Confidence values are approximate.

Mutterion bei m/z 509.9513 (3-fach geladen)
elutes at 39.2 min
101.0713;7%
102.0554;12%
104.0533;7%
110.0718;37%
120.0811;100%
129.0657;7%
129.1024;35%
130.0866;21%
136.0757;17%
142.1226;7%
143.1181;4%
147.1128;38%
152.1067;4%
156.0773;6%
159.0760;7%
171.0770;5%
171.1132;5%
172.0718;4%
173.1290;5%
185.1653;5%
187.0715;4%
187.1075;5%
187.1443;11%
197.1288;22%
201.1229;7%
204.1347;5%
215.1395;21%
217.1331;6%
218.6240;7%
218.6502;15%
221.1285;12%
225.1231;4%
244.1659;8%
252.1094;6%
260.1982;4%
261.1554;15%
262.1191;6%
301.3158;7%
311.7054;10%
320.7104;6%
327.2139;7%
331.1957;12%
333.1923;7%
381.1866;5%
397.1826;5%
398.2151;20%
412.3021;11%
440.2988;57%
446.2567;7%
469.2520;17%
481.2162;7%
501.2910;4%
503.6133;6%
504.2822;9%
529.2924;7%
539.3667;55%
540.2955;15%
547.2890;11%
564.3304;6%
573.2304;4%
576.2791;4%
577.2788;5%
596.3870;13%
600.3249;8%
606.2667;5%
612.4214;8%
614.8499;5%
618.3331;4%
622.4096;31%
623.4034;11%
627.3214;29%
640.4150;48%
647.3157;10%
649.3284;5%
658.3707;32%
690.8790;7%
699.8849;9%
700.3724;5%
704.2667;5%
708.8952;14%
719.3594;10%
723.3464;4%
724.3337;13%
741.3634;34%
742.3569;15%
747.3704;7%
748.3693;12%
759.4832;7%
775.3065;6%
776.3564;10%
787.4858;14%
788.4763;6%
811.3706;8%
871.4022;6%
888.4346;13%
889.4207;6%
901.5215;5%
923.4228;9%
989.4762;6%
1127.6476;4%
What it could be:
1. RVALVTFNSAAHNK - confident, 99%
Mods: none
Elemental formula: C67H110N22O19
Theoretical neutral mass: 1526.8318 Da
Mass error: +0.2 ppm
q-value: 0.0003
From protein: Cullin-associated NEDD8-dissociated protein 1 (Cand1, Q6ZQ38)
Identified fragments: 147.1128 y1, 261.1554 y2, 398.2151 y3, 469.2520 y4, 627.3214 y6, 741.3634 y7, 888.4346 y8, 989.4762 y9, 327.2139 b3, 440.2988 b4, 539.3667 b5, 640.4150 b6, 320.7104 b6^2+, 787.4858 b7, 901.5215 b8, 129.1024 y1-18, 130.0866 y1-17, 381.1866 y3-17, 723.3464 y7-18, 724.3337 y7-17, 871.4022 y8-17, 120.0811 b2-17^2+, 622.4096 b6-18, 311.7054 b6-18^2+, 412.3021 a4, 612.4214 a6, 759.4832 a7, 143.1181 internal-VA-28, 159.0760 internal-SA, 171.1132 internal-VA, 173.1290 internal-VT-28, 201.1229 internal-VT, 252.1094 internal-HN, 262.1191 internal-FN, 110.0718 H immonium

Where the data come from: The sample was obtained from Mus musculus. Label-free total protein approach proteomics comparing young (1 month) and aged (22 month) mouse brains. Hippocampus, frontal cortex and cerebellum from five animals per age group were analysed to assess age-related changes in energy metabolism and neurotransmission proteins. Experimental condition: strain: C57BL/10J; extract: SDS lysate, MED FASP LysC and trypsin digest. Proteins were subjected to digestion with trypsin. Which instrument and fragmentation? Q Exactive HF and HCD.